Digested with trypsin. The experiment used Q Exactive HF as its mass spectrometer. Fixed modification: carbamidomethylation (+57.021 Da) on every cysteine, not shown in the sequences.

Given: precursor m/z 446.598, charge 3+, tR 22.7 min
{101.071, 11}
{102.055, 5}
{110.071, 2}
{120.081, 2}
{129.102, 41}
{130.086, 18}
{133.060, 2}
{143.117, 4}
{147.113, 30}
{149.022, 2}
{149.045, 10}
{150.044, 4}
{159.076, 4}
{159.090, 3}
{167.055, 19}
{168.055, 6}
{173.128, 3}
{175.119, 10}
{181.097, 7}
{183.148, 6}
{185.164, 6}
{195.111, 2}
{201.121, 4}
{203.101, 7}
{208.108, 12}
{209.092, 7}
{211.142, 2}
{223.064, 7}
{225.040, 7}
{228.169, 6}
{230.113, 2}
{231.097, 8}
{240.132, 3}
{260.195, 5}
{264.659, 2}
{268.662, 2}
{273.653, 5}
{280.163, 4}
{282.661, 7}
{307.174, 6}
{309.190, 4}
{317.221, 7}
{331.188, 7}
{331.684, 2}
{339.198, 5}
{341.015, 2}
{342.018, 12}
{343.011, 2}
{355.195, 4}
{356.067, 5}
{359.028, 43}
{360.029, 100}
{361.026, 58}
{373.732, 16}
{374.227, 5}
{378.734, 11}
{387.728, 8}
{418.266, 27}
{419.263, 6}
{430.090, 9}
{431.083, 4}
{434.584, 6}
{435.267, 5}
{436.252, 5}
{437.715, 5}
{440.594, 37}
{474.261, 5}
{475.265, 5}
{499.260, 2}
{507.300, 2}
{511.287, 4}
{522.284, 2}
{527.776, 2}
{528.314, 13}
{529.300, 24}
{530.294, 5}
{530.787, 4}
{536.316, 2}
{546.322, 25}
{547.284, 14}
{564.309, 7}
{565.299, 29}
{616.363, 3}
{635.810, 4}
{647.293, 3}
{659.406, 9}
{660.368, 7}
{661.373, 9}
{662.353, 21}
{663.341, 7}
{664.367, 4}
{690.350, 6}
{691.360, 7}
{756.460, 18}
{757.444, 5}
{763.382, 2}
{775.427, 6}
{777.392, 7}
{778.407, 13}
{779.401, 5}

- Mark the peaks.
  147.11  y1
260.20  y2
317.22  y3
418.27  y4
546.32  y5
659.41  y6
756.46  y7
378.73  y7^2+
507.30  y9^2+
511.29  b9^2+
129.10  y1-18
130.09  y1-17
201.12  y4-17^2+
528.31  y5-18
529.30  y5-17
264.66  y5-18^2+
208.11  b2-18
209.09  b2-17
307.17  b3-18
435.27  b4-18
436.25  b4-17
564.31  b5-18
565.30  b5-17
282.66  b5-18^2+
661.37  b6-18
662.35  b6-17
331.19  b6-18^2+
775.43  b7-17
387.73  b7-18^2+
530.79  b10-18^2+
101.07  a1
440.59  parent-18^3+
355.20  int(KEP)
102.06  immonium E

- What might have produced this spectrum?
  1. QPVKEPLQTGIK (99%)

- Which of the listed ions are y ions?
  y1, y2, y3, y4, y5, y6, y7 and y9.